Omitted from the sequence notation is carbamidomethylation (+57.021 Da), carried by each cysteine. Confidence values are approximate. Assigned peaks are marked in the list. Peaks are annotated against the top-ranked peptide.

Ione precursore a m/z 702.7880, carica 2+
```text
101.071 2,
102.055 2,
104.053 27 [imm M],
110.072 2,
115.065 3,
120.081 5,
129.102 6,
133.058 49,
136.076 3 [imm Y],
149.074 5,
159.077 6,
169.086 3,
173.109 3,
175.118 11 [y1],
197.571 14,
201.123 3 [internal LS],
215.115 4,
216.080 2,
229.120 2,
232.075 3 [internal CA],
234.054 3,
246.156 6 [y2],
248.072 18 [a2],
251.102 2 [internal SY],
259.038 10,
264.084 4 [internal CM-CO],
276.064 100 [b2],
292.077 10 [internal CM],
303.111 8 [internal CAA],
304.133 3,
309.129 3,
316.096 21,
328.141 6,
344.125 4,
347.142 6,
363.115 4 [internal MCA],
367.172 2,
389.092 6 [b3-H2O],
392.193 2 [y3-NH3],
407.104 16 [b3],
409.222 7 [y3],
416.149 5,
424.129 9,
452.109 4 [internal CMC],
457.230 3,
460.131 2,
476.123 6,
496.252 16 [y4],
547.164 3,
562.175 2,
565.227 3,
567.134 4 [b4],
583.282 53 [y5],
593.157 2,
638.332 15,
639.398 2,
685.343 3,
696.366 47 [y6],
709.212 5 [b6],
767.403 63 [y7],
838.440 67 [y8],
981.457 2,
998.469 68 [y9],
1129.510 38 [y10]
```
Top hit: DCMCAALSSYAR
Estimated confidence: confident
Alternatives: none found
Calculated monoisotopic mass: 1403.5632 Da
Mass error: -1.2 ppm
Bond coverage: 10 of 11
Protein: Mucin-2 (Muc2, Q80Z19)
Position in protein: 624-635
Organism: Mus musculus
Measured neutral mass: 1403.561 Da

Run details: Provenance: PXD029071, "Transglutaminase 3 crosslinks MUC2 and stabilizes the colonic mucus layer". Species: Mus musculus. The study asks whether transglutaminase 3 (TGM3) cross-links the MUC2 mucin and stabilizes the colonic mucus layer. Colonic mucus from wild-type and Tgm3 knockout mice was separated by composite agarose-PAGE, and MUC2 bands were excised and analysed by LC-MS/MS to characterise the mucin. Experimental condition: strain: C57BL/6N; material: colonic mucus, MUC2 gel band; genotype: wild type. Protein cleavage by trypsin. Instrument used: Q Exactive HF.